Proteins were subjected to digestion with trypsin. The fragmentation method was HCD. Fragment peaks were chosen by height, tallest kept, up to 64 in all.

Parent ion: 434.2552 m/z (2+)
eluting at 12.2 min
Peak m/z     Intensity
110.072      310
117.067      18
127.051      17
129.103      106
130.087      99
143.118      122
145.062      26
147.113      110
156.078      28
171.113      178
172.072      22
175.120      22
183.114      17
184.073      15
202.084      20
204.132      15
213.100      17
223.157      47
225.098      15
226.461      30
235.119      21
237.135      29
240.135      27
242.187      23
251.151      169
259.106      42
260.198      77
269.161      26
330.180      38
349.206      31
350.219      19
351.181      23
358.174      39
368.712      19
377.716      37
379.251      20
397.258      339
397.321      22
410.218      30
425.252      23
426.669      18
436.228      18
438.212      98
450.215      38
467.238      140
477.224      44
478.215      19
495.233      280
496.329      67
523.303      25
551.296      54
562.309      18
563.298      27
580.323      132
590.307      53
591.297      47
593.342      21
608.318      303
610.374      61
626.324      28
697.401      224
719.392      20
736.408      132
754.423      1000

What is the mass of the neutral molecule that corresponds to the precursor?
Applying (m/z − 1.00728) × 2 yields 866.496 Da.

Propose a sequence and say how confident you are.
- IGSNVHLK - 0.99

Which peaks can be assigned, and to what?
147.11 = y1 | 260.20 = y2 | 397.26 = y3 | 496.33 = y4 | 610.37 = y5 | 697.40 = y6 | 349.21 = y6++ | 754.42 = y7 | 377.72 = y7++ | 171.11 = b2 | 608.32 = b6 | 129.10 = y1-H2O | 130.09 = y1-NH3 | 242.19 = y2-H2O | 593.34 = y5-NH3 | 736.41 = y7-H2O | 368.71 = y7-H2O++ | 240.14 = b3-H2O | 590.31 = b6-H2O | 591.30 = b6-NH3 | 143.12 = a2 | 580.32 = a6 | 425.25 = precursor-H2O++ | 117.07 = GS-CO internal | 127.05 = GS-H2O internal | 145.06 = GS internal | 184.07 = SN-H2O internal | 202.08 = SN internal | 223.16 = HL-CO internal | 237.14 = VH internal | 251.15 = HL internal | 259.11 = GSN internal | 350.22 = VHL internal | 351.18 = NVH internal | 358.17 = GSNV internal | 438.21 = SNVH internal | 110.07 = Imm-H

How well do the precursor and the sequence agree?
Error -1.8 ppm vs. calculated m/z 434.2560.

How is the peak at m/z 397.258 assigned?
m/z 397.258 is y3: the last 3 residues (HLK), charge 1+.

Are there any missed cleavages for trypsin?
It has none.

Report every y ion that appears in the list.
y1, y2, y3, y4, y5, y6 and y7.